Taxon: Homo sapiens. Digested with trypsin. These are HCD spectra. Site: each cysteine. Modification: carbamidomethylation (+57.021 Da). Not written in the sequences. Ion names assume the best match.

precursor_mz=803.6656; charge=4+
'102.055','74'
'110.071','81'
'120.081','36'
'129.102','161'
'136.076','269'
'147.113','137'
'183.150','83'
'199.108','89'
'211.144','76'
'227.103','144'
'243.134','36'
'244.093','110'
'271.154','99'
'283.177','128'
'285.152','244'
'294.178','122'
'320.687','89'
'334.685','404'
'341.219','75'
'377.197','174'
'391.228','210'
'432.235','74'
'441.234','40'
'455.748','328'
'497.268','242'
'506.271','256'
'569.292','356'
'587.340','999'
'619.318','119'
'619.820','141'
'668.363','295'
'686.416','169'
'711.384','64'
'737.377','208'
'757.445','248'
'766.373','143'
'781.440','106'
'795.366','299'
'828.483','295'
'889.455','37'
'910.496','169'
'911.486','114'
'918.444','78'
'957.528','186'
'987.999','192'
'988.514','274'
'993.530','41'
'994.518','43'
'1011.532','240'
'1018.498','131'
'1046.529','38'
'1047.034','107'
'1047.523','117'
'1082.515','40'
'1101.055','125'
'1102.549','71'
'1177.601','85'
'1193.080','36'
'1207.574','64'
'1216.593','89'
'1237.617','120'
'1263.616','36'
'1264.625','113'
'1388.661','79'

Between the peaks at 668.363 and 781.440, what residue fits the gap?
The separation is 113.077, consistent with leucine or isoleucine (L/I) at residue mass 113.084.

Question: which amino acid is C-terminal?
K = lysine.

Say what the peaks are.
102.06 -> E immonium, 110.07 -> H immonium, 120.08 -> F immonium, 129.10 -> y1-H2O, 136.08 -> Y immonium, 147.11 -> y1, 183.15 -> internal PI-CO, 199.11 -> internal TP, 211.14 -> internal PI, 227.10 -> internal PE, 243.13 -> internal IE, 283.18 -> internal PGK, 285.15 -> b4++, 294.18 -> y5++, 334.69 -> b5++, 377.20 -> y3, 391.23 -> b6++, 432.24 -> b3, 441.23 -> internal IETP, 455.75 -> b7++, 497.27 -> b8-H2O++, 506.27 -> b8++, 569.29 -> b4, 587.34 -> y5, 619.32 -> b10++, 619.82 -> b10++ M+1, 668.36 -> b5, 686.42 -> y6, 711.38 -> internal PGKWEL, 757.45 -> y7, 781.44 -> b6, 828.48 -> y8, 910.50 -> b7, 957.53 -> y9, 988.00 -> y18++, 993.53 -> b8-H2O, 994.52 -> b8-NH3, 1011.53 -> b8, 1046.53 -> b18++, 1101.06 -> y20++, 1177.60 -> y11, 1207.57 -> y22-NH3++, 1237.62 -> b10, 1263.62 -> b22++, 1264.63 -> y12

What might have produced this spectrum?
RFQHVIETPEPGKWELSGYEAAVPITEK (99%)

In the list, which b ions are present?
b3, b4, b5, b6, b7, b8, b10, b18 and b22.

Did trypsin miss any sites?
missed=2; after R1 and K13.

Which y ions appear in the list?
y1, y3, y5, y6, y7, y8, y9, y11, y12, y18 and y20.

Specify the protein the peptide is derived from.
Glucokinase regulatory protein (GCKR, Q14397), residues 6 to 33.